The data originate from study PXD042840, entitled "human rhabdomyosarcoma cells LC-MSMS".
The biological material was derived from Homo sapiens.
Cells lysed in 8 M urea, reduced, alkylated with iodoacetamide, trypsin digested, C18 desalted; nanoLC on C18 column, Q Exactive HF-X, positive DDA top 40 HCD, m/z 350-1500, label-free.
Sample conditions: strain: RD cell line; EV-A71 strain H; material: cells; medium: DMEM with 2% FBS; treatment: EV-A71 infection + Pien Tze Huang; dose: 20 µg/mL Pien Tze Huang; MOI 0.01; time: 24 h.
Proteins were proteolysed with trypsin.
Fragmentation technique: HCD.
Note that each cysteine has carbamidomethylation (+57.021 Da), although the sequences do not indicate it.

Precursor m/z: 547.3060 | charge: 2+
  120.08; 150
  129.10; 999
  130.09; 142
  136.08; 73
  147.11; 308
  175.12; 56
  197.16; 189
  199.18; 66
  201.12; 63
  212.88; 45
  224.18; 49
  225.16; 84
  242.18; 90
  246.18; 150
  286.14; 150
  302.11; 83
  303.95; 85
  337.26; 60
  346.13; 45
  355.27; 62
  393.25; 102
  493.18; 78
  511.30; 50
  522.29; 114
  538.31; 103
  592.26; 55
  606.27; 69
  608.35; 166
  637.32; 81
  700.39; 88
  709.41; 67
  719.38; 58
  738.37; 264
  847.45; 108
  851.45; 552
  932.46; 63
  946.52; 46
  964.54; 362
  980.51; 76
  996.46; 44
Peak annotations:
147.11 → y1
511.30 → y4
608.35 → y5
709.41 → y6
980.51 → y9
286.14 → b3
129.10 → y1-H2O
130.09 → y1-NH3
242.18 → y2-H2O
Leading candidate: LGDVTPHNIK 99%
Modified residues: none | Chemical formula: C48H80N14O15 | Explained intensity: 37% | Taxon: Homo sapiens | Observed mass: 1092.597 Da | Termini: one end was not made by the enzyme | Stretches of unproven order: G2-D3, H7-I9